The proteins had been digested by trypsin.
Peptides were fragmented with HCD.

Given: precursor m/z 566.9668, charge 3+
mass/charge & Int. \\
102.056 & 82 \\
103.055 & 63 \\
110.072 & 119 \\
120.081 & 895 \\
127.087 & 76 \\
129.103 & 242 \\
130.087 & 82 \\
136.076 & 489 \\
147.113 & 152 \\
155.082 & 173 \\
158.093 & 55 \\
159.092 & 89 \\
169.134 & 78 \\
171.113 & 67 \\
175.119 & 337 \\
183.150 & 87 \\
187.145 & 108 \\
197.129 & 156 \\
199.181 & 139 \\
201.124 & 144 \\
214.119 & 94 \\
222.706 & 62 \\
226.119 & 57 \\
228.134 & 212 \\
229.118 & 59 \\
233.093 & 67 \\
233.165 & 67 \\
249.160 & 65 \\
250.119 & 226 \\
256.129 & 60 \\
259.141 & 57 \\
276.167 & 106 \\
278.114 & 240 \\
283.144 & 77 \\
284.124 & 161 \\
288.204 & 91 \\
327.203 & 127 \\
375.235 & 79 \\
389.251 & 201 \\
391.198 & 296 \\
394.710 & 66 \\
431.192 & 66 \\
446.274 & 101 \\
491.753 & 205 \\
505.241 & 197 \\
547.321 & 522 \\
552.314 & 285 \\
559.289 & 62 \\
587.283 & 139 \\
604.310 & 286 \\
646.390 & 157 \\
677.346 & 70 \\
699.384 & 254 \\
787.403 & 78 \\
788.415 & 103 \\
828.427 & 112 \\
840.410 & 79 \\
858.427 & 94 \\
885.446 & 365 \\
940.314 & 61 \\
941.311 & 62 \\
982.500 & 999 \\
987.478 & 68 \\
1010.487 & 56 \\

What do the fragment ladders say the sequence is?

Precursor record: m/z 566.9668 | charge 3+ | neutral mass 1697.879 Da.

y series (read from the C-terminus; start 19.018, water plus a proton):
y1 175.119: +156.101 = R
y2 276.167: +101.048 = T
y3 389.251: +113.084 = L/I
y4 552.314: +163.063 = Y
y5 699.384: +147.070 = F
y6 828.427: +129.043 = E
y7 885.446: +57.019 = G
y8 982.500: +97.054 = P
Remaining mass between the last y ion and MH+: 716.39 = residues left unassigned

b series (read from the N-terminus; start 1.007, a proton):
b2 278.114: +277.107 = a gap, perhaps N + Y
b3 391.198: +113.084 = L/I
b4 505.241: +114.043 = N
b5 604.310: +99.069 = V

The complement of y 982.500 lies 113.08 from b 604.310: L/I

Combined: {277.107}LNVLPGEFYLTR. These steps give only the mass of each gap. I and L are not distinguished.

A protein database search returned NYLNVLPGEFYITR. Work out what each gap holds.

NY accounts for the 277.107 gap (calc. 277.106).
Whole peptide: calculated 1697.878 Da, measured 1697.879.

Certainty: 99%
Interpreted peaks:
mz,ion
102.056,Imm-E
120.081,Imm-F
127.087,int. PG-CO
136.076,Imm-Y
155.082,int. PG
158.093,y1-NH3
175.119,y1
214.119,int. NV
228.134,int. LN
250.119,a2
259.141,y2-NH3
276.167,y2
278.114,b2
284.124,int. PGE
327.203,int. LNV
389.251,y3
391.198,b3
431.192,int. PGEF
491.753,y8++
505.241,b4
552.314,y4
587.283,b5-NH3
604.310,b5
699.384,y5
828.427,y6
885.446,y7
982.500,y8